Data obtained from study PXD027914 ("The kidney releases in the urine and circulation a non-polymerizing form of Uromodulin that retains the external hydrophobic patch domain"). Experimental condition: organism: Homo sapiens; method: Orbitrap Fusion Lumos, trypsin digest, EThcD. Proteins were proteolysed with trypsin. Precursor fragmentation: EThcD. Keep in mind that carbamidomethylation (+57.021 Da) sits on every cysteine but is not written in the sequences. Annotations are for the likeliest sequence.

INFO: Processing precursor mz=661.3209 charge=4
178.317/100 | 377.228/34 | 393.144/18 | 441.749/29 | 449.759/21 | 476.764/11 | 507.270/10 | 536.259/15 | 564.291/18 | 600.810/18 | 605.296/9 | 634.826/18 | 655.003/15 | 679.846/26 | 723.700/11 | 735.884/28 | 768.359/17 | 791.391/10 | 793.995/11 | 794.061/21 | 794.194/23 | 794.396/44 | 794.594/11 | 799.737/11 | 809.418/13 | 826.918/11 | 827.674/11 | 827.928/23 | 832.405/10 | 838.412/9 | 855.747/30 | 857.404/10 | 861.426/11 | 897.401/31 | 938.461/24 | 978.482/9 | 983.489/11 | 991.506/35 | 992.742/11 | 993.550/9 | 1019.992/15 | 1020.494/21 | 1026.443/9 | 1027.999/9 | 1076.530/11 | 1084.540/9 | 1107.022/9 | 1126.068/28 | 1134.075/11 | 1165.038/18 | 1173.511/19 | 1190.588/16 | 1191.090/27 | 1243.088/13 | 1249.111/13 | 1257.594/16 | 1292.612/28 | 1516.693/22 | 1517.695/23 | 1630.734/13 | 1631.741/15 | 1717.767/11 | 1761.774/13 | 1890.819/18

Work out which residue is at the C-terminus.
R = arginine.

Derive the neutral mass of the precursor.
Subtract 1.00728 from the m/z and multiply the result by 4: 2641.254 Da.

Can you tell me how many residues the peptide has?
Number of residues: 22.

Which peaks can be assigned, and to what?
449.759 -> y7²⁺ | 600.810 -> y10²⁺ | 679.846 -> y12²⁺ | 1027.999 -> y17²⁺ | 1084.540 -> y18²⁺ | 1134.075 -> y19²⁺ | 377.228 -> z6²⁺ | 441.749 -> z7²⁺ | 507.270 -> z8²⁺ | 564.291 -> z9²⁺ | 735.884 -> z13²⁺ | 809.418 -> z14²⁺ | 938.461 -> z16²⁺ | 1019.992 -> z17²⁺ | 1076.530 -> z18²⁺ | 1126.068 -> z19²⁺ | 1190.588 -> z20²⁺ | 794.061 -> z20³⁺ | 832.405 -> z21³⁺ | 393.144 -> c3 | 605.296 -> c5 | 768.359 -> c6 | 897.401 -> c7 | 1026.443 -> c8 | 1173.511 -> c9 | 1516.693 -> c13 | 1630.734 -> c14 | 1761.774 -> c15 | 1890.819 -> c16 | 1165.038 -> c20²⁺ | 1243.088 -> c21²⁺ | 794.396 -> z20³⁺ isotope | 1020.494 -> z17²⁺ isotope | 1191.090 -> z20²⁺ isotope | 1517.695 -> c13 isotope | 1631.741 -> c14 isotope

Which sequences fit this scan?
MDEVIYEEFKGTGNMELPLDRR
Match confidence: confident
Lower-ranked matches: nothing close

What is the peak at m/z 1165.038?
Identity of m/z 1165.038: c20²⁺ - the first 20 residues (MDEVIYEEFKGTGNMELPLD), charge 2+.

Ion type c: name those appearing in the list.
c3, c5, c6, c7, c8, c9, c13, c14, c15, c16, c20 and c21.

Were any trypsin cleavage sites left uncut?
After K10 and R21; 2 in total.